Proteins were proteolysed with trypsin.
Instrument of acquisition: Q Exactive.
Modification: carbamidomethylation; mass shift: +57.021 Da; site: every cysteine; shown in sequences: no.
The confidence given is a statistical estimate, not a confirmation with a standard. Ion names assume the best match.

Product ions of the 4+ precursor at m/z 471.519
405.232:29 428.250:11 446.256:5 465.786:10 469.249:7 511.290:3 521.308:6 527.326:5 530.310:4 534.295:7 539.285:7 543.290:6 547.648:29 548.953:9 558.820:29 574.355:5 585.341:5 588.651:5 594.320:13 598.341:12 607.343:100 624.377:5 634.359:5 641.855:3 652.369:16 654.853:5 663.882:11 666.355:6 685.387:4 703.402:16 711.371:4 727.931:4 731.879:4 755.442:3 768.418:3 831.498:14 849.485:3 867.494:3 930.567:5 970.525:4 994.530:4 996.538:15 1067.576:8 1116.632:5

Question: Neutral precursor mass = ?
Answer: Evaluating 4 × (m/z − 1.00728) gives 1882.047 Da.

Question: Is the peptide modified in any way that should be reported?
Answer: No, there is none to report.

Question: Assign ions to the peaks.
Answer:
446.256  y4
574.355  y5
703.402  y6
831.498  y7
930.567  y8
465.786  y8²⁺
530.310  y9²⁺
1116.632  y10
558.820  y10²⁺
607.343  y11²⁺
405.232  y11³⁺
663.882  y12²⁺
727.931  y13²⁺
547.648  y15³⁺
585.341  y16³⁺
428.250  y4-H2O
685.387  y6-H2O
521.308  y9-H2O²⁺
598.341  y11-H2O²⁺
539.285  b5-H2O
652.369  b6-H2O
511.290  PGEVK internal

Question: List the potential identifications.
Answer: ELGEKIPGEVKEKVEAK
Certainty: high

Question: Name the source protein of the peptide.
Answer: Heat shock 70 kDa protein 6, chloroplastic (HSP70-6, Q9STW6), residues 623 to 639; the same sequence is also encoded elsewhere (other genes: 1).

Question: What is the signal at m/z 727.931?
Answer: The ion y13²⁺ gives the peak at m/z 727.931; it corresponds to the last 13 residues (KIPGEVKEKVEAK), charge 2+.